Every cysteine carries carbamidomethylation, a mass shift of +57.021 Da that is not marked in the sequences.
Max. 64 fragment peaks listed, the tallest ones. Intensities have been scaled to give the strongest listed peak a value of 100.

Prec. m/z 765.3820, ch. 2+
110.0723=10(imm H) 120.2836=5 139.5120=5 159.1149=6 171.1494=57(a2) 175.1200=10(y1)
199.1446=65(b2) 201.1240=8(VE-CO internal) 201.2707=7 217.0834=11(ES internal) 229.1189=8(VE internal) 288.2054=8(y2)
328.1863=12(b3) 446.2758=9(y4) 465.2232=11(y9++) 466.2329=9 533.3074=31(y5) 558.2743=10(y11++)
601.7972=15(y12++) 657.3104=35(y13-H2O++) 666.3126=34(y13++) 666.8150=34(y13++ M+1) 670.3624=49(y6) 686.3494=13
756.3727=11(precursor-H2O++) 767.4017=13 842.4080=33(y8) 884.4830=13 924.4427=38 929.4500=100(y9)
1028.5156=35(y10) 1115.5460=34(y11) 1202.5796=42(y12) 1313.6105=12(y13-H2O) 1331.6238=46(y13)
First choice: VVESSVSGDHSGTLR
Est. probability: 99%
Close rivals: -
Chemical formula: C62H104N20O25; Intensity explained: 87%; Bonds covered: 11 of 14; Source protein: Rho guanine nucleotide exchange factor 38 (ARHGEF38, Q9NXL2); Organism: Homo sapiens; Residues the ladder does not order: G8-D9, G12-T13

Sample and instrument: Species sampled: Homo sapiens. Fragmentation used: HCD.